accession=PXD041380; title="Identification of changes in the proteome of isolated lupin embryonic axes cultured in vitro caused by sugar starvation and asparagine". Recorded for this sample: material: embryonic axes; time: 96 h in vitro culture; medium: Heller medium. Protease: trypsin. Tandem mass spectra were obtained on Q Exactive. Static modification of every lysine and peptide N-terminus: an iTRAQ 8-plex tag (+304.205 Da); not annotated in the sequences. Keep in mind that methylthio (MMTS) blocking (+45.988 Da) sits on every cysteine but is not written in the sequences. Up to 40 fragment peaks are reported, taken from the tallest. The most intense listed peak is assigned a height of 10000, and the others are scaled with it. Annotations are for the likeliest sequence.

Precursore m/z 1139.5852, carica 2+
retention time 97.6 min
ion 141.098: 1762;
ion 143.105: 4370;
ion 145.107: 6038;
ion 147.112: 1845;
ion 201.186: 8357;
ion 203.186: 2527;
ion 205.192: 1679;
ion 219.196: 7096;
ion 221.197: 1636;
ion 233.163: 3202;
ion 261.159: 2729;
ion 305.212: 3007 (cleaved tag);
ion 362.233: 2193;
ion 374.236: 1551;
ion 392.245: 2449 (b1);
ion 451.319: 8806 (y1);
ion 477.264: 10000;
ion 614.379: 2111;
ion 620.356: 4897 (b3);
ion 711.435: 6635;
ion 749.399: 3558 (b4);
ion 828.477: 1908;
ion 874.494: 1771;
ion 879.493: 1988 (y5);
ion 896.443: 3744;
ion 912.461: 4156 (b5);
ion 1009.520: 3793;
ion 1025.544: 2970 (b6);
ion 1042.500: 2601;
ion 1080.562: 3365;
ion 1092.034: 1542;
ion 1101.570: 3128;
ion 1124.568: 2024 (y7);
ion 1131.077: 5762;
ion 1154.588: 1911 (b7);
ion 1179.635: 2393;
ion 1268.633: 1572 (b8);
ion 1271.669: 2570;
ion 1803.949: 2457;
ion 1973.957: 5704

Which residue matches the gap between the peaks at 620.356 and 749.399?
Taking the difference yields 129.043, in agreement with glutamate (E), residue mass 129.043.

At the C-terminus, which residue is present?
K, lysine.

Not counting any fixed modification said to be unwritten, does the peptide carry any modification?
No, none.

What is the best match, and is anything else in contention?
SLDEYIENMGENQK
Est. probability: 90%

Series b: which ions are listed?
b1, b3, b4, b5, b6, b7 and b8.

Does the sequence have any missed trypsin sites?
Zero missed sites.